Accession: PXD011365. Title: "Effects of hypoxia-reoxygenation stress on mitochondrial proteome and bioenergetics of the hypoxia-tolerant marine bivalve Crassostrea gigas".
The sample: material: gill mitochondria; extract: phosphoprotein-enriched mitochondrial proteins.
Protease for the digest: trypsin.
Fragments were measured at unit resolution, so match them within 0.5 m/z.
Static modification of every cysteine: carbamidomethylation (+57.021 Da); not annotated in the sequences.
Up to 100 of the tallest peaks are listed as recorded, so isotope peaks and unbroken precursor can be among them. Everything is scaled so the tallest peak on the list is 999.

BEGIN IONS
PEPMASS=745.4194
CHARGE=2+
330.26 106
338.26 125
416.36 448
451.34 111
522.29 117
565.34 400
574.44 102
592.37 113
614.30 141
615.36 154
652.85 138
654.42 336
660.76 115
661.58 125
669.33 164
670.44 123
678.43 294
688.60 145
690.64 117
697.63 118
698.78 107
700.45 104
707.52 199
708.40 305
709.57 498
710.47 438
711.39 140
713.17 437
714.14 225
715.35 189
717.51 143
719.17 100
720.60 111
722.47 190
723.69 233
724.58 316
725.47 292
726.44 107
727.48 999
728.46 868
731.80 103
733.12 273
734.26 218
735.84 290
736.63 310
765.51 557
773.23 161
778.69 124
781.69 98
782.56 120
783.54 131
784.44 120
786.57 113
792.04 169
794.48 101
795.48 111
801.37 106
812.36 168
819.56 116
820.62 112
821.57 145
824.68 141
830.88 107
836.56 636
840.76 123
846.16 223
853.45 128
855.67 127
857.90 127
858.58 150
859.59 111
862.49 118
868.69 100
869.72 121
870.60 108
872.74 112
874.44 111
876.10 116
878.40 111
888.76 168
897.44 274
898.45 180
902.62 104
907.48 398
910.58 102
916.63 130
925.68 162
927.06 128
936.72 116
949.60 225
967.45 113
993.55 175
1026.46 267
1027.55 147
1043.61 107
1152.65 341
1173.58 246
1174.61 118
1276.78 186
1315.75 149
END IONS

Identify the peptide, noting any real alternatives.
* NVVDLLASLNLYR [very high, 99%]

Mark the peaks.
y2 at 338.26 | y3 at 451.34 | y4 at 565.34 | b6 at 654.42 | y5 at 678.43 | y12 2+ at 688.60 | b7-NH3 at 708.40 | parent-H2O 2+ at 736.63 | y6 at 765.51 | b8-H2O at 794.48 | b8-NH3 at 795.48 | y7 at 836.56 | b9-H2O at 907.48 | y8 at 949.60 | b11 at 1152.65 | y11 at 1276.78 | b12 at 1315.75